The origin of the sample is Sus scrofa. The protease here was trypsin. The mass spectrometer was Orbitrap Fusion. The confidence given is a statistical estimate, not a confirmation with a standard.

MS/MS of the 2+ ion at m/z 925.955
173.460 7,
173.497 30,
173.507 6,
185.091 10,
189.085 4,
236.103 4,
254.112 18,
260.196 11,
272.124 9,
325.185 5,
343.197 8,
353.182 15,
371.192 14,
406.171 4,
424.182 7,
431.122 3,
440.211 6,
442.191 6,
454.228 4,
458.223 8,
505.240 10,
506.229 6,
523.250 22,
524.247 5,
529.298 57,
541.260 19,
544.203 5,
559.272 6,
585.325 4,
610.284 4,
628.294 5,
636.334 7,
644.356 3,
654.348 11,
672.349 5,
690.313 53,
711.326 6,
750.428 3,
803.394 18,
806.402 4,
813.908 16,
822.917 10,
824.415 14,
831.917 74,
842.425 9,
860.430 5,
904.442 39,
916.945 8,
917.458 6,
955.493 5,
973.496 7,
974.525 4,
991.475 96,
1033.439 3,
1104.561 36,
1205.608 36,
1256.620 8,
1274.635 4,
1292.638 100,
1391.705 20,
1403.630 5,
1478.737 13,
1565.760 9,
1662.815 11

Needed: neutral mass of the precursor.
In daltons, 1849.895, from (m/z − 1.00728) × 2.

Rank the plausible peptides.
STPSSVSTLSTIC[Carboxymethyl]PGDLK [99%]

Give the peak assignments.
ion	m/z
y2	260.196
y5	529.298
y6	690.313
y7	803.394
y8	904.442
y9	991.475
y10	1104.561
y11	1205.608
y12	1292.638
y13	1391.705
y14	1478.737
y15	1565.760
y16	1662.815
y16++	831.917
b2	189.085
b6	559.272
b9	860.430
y12-H2O	1274.635
y16-H2O++	822.917
b5-H2O	442.191
b6-H2O	541.260
b7-H2O	628.294
b9-H2O	842.425
parent-H2O++	916.945
int(PS)	185.091
int(PSS-H2O)	254.112
int(PSS)	272.124
int(PSSV)	371.192
int(C[Carboxymethyl]PGD)	431.122
int(PSSVS)	458.223

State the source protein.
PDZ and LIM domain protein 3 (PDLIM3, Q6QGC0), residues 148 to 165 (not unique: other genes encoding it, 2).

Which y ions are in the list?
y2, y5, y6, y7, y8, y9, y10, y11, y12, y13, y14, y15 and y16.

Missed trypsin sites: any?
None.